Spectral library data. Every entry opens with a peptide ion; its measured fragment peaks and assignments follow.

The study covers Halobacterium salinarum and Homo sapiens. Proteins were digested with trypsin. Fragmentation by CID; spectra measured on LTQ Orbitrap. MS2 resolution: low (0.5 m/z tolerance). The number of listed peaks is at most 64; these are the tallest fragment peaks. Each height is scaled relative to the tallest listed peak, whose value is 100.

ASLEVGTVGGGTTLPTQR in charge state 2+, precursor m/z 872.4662
> 457.34 Th, 1
> 483.21 Th, 3
> 484.17 Th, 3
> 500.18 Th, 2 = b5
> 501.29 Th, 100 = y4
> 612.99 Th, 1
> 614.31 Th, 14 = y5
> 622.22 Th, 1
> 640.22 Th, 3 = b7-18
> 650.12 Th, 1
> 658.08 Th, 2
> 663.29 Th, 2
> 668.09 Th, 2
> 672.21 Th, 1
> 684.19 Th, 2
> 715.35 Th, 8 = y6
> 721.28 Th, 4
> 739.17 Th, 22 = b8-18
> 741.38 Th, 1
> 756.48 Th, 5
> 757.26 Th, 14 = b8
> 765.22 Th, 1
> 782.43 Th, 1
> 783.25 Th, 5
> 796.22 Th, 6 = b9-18
> 797.66 Th, 1
> 810.81 Th, 1
> 814.21 Th, 4 = b9
> 815.04 Th, 1 = b9 M+1
> 816.47 Th, 4 = y7
> 829.40 Th, 2
> 835.18 Th, 1
> 841.32 Th, 3
> 844.20 Th, 2
> 853.19 Th, 9 = b10-18
> 854.26 Th, 20 = b10-17
> 854.85 Th, 3
> 855.42 Th, 2
> 856.22 Th, 2 = y8-17
> 862.80 Th, 1
> 863.39 Th, 2
> 910.29 Th, 3 = b11-18
> 928.27 Th, 2 = b11
> 930.47 Th, 12 = y9
> 969.38 Th, 6 = y10-18
> 987.48 Th, 45 = y10
> 1011.41 Th, 3 = b12-18
> 1029.23 Th, 3
> 1086.41 Th, 5 = y11
> 1094.29 Th, 3
> 1112.26 Th, 8
> 1130.31 Th, 5 = b13
> 1187.58 Th, 3 = y12
> 1189.34 Th, 2
> 1207.31 Th, 17
> 1224.50 Th, 1
> 1225.33 Th, 63
> 1225.90 Th, 2
> 1226.62 Th, 3
> 1243.39 Th, 43 = b14
> 1244.56 Th, 10
> 1343.75 Th, 1
> 1551.52 Th, 2
> 1569.51 Th, 2
Confidence: 99%

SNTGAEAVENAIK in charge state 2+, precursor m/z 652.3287
> 202.05 Th, 2 = b2
> 274.08 Th, 5
> 285.00 Th, 2 = b3-18
> 331.18 Th, 3 = y3
> 389.15 Th, 2
> 396.11 Th, 2
> 413.13 Th, 5 = b5-18
> 414.06 Th, 3
> 431.14 Th, 5 = b5
> 445.13 Th, 10 = y4
> 525.17 Th, 2
> 542.12 Th, 11 = b6-18
> 542.89 Th, 19
> 551.69 Th, 10 = y11^2
> 552.86 Th, 2
> 560.18 Th, 5 = b6
> 574.18 Th, 26 = y5
> 585.25 Th, 3
> 595.92 Th, 2
> 613.16 Th, 9 = b7-18
> 614.14 Th, 8
> 617.22 Th, 7
> 618.29 Th, 9
> 619.19 Th, 7
> 621.41 Th, 6
> 625.78 Th, 3
> 629.42 Th, 2
> 631.01 Th, 4 = b7
> 633.30 Th, 3
> 634.16 Th, 10
> 634.94 Th, 17
> 635.99 Th, 2
> 639.60 Th, 2
> 642.37 Th, 3
> 643.24 Th, 100 = p-18^2
> 643.88 Th, 9
> 666.21 Th, 3
> 667.09 Th, 5
> 668.24 Th, 3
> 673.30 Th, 20 = y6
> 684.31 Th, 2
> 695.14 Th, 3
> 712.21 Th, 9 = b8-18
> 713.17 Th, 12 = b8-17
> 717.38 Th, 3
> 730.15 Th, 7 = b8
> 744.30 Th, 28 = y7
> 831.51 Th, 4
> 832.44 Th, 3
> 841.26 Th, 6 = b9-18
> 842.18 Th, 3
> 859.21 Th, 4 = b9
> 865.58 Th, 3
> 872.81 Th, 3
> 873.36 Th, 20 = y8
> 944.33 Th, 6 = y9
> 1001.40 Th, 18 = y10
> 1026.24 Th, 2 = b11-18
> 1027.21 Th, 3 = b11-17
> 1044.22 Th, 4 = b11
> 1102.40 Th, 13 = y11
> 1139.24 Th, 8
> 1140.19 Th, 9
> 1157.29 Th, 18 = b12
Confidence: 99%